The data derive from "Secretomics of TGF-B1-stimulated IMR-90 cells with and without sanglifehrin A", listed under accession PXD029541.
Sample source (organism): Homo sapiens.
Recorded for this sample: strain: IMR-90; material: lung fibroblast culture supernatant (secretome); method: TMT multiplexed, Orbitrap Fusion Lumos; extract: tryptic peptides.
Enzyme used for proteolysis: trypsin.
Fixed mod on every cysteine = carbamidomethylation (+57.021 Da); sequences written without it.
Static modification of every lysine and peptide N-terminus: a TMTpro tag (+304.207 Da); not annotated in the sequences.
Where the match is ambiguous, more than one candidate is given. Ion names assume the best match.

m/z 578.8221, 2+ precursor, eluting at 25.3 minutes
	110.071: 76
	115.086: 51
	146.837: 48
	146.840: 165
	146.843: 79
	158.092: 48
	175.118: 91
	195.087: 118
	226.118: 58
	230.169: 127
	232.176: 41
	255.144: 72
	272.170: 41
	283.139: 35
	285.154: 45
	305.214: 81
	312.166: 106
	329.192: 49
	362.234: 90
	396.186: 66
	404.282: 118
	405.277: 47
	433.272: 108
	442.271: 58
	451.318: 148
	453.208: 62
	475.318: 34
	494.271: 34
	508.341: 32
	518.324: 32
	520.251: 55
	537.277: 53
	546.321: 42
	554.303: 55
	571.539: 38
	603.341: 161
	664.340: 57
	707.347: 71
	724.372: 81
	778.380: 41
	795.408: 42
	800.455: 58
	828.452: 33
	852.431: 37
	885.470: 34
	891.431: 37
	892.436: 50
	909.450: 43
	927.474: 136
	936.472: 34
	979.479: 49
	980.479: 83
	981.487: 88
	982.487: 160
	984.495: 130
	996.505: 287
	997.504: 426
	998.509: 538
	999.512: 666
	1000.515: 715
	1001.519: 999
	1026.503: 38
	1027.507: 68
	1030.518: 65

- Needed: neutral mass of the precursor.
  A neutral mass of 1155.630 Da follows from (m/z − 1.00728) × 2.

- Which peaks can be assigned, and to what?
  603.341 is b4, 433.272 is b2, 312.166 is y3-NH3, 175.118 is y1, 362.234 is b1, 724.372 is y7, 305.214 is intact tag, 255.144 is y2-NH3, 707.347 is y7-NH3, 800.455 is a6, 554.303 is y5, 537.277 is y5-NH3, 329.192 is y3, 158.092 is y1-NH3, 405.277 is a2, 546.321 is b3, 795.408 is y8, 272.170 is y2, 778.380 is y8-NH3, 885.470 is b7, 828.452 is b6, 518.324 is a3

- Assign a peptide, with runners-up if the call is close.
  GAP[+15.9949]GPQGPR - 90%

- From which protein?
  Collagen alpha-1(III) chain (COL3A1, P02461), residues 1083 to 1091.